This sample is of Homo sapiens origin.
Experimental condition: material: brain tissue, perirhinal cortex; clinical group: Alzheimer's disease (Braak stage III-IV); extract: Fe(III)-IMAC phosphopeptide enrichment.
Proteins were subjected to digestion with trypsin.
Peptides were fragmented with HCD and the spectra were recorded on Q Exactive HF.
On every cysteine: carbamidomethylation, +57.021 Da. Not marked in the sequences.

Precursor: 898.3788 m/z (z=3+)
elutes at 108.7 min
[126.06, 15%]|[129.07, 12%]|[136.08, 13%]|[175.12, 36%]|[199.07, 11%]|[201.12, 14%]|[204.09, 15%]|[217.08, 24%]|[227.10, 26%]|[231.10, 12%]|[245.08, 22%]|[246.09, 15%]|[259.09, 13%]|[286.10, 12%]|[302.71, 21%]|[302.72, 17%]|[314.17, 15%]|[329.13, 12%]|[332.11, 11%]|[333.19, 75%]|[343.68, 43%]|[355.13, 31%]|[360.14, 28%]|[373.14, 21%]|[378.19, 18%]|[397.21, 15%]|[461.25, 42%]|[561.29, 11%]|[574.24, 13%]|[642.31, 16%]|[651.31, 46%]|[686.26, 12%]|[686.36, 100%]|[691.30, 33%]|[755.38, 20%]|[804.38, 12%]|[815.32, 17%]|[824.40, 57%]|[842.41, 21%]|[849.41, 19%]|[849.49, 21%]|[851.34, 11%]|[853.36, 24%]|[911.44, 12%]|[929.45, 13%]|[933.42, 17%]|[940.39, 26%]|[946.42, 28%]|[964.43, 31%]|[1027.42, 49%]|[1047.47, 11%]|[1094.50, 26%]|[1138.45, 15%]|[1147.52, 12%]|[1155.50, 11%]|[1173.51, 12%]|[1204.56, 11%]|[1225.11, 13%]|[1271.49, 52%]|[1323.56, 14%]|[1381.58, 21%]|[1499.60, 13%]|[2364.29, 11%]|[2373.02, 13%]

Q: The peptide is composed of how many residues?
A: Residues: 24.

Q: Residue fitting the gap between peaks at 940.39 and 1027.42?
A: The peaks are 87.03 apart, matching serine (S) with residue mass 87.03.

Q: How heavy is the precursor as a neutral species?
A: 2692.115 Da = 3 × (m/z − 1.00728).

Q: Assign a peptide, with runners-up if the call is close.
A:
1) ESSSPESFITEEVDESSS(+79.97)PQQGTR (prob. 0.99)

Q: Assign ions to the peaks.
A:
m/z 175.12: y1
m/z 199.07: b2-H2O
m/z 217.08: b2
m/z 227.10: int(PE)
m/z 231.10: int(TE)
m/z 245.08: int(DE)
m/z 259.09: int(EE)
m/z 286.10: b3-H2O
m/z 332.11: int(DES)
m/z 333.19: y3
m/z 343.68: y6++
m/z 360.14: int(TEE)
m/z 373.14: b4-H2O
m/z 378.19: y7-H3PO4++
m/z 461.25: y4
m/z 686.26: b7-H2O
m/z 686.36: y6
m/z 755.38: y7-H3PO4
m/z 842.41: y8-H3PO4
m/z 851.34: b8
m/z 853.36: y7
m/z 929.45: y9-H3PO4
m/z 940.39: y8
m/z 946.42: b9-H2O
m/z 964.43: b9
m/z 1027.42: y9
m/z 1047.47: b10-H2O
m/z 1138.45: y10-H2O
m/z 1173.51: y11-H3PO4
m/z 1271.49: y11
m/z 1323.56: b12
m/z 1499.60: y13

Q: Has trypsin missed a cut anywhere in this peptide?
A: No missed sites.

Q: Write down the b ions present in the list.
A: b2, b8, b9 and b12.

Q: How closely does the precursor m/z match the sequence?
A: Taking 898.3748 as the calculated m/z, the error equals +4.5 ppm.